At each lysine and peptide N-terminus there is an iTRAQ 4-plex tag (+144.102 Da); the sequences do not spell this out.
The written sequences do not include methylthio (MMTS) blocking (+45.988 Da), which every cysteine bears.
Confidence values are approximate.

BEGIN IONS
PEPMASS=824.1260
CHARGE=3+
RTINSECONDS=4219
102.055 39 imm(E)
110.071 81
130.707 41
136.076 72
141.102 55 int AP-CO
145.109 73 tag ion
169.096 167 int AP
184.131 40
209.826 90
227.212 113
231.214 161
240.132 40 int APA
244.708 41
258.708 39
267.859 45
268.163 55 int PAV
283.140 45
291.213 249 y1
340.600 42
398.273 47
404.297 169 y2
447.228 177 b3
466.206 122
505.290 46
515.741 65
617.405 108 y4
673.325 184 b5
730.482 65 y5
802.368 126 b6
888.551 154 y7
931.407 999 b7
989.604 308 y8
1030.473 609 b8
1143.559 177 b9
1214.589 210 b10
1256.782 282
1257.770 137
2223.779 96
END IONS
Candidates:
1. STNPEEEVIAPAVTGTLNVLK - 0.99
Error: -0.3 ppm | Share of listed intensity explained: 71% | Cleavages seen: 13 of 20 | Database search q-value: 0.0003

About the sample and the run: Species in the dataset: Triticum aestivum and Triticum turgidum subsp. durum. The protein sample was treated with trypsin for digestion. Spectra from Q Exactive HF.